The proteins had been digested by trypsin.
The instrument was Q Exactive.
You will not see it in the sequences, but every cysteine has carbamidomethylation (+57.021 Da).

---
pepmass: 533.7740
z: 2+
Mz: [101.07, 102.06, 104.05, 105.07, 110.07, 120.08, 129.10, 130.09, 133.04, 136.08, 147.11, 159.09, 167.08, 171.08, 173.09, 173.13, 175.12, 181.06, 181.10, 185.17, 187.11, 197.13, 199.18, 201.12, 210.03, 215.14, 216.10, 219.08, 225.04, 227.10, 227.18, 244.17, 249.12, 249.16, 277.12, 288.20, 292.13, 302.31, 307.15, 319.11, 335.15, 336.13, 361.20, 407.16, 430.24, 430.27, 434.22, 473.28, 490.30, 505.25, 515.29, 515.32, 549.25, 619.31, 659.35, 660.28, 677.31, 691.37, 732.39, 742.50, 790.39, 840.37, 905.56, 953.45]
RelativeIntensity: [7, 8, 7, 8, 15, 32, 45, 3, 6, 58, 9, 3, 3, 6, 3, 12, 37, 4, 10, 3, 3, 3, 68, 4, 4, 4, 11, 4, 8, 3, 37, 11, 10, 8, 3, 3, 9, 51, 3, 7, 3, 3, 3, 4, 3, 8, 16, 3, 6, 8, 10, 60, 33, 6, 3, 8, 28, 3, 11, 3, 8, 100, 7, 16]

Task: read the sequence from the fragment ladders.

The precursor's neutral mass is 1065.533 Da, given m/z 533.7740 and charge 2+.

Reading from the C-terminal end, the y series starts at water plus a proton (19.018):
y1 175.12: +156.10 = R
y2 335.15: +160.03 = C(+57.02)
y3 434.22: +99.07 = V
y4 549.25: +115.03 = D
y5 677.31: +128.06 = Q
y6 840.37: +163.06 = Y
y7 953.45: +113.08 = L/I
Step from the final y ion to the whole peptide (MH+): 113.09 = L/I

b ions in order from the N-terminus, measured from a proton (1.007):
b2 227.18: +226.17 = tentatively L/I + L/I
b ion 732.39: +505.21 = an open gap
Beyond the last b ion, up to the whole peptide (MH+, less water): 316.14 = possibly C(+57.02) + R (order not shown)

Match = LLYQDVCR, mass (calc.) = 1065.528 Da. The ladders do not distinguish L from I.

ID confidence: 99%
Peak annotations:
y1 175.12
y2 335.15
y3 434.22
y4 549.25
y5 677.31
y6 840.37
y7 953.45
b2 227.18
b6 732.39
y5-NH3 660.28
a2 199.18
int(YQ) 292.13
int(YQD) 407.16
imm(Q) 101.07
imm(C(cam)) 133.04
imm(Y) 136.08